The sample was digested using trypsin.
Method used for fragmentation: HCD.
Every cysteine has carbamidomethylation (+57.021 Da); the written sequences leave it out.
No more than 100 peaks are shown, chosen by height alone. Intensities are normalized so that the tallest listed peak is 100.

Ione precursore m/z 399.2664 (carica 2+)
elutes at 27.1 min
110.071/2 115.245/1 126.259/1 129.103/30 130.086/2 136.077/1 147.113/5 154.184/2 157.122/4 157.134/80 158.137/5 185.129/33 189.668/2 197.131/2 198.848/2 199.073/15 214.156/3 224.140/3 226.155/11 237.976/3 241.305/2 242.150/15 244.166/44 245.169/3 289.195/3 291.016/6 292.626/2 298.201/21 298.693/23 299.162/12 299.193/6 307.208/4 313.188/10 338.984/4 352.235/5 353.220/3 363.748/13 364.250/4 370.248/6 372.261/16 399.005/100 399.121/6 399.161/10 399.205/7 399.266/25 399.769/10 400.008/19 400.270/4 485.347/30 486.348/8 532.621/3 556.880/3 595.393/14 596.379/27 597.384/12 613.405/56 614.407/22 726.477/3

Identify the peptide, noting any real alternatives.
ALQLKPK, probability 0.95

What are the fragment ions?
a2: 157.13
y5: 613.41
y2: 244.17
b2: 185.13
y1-H2O: 129.10
y4: 485.35
y5-NH3: 596.38
precursor²⁺: 399.27
y5-NH3²⁺: 298.69
y5 isotope: 614.41
y3: 372.26
int LQ: 242.15
y6²⁺: 363.75
y5-NH3 isotope: 597.38
y2-H2O: 226.16
precursor²⁺ isotope: 399.77
b3: 313.19
y4 isotope: 486.35
int QLK: 370.25
y5-NH3²⁺ isotope: 299.19
a2 isotope: 158.14
y1: 147.11
y5²⁺: 307.21
y6²⁺ isotope: 364.25
precursor²⁺ 2nd isotope: 400.27
y2 isotope: 245.17
int LQ-CO: 214.16
y1-NH3: 130.09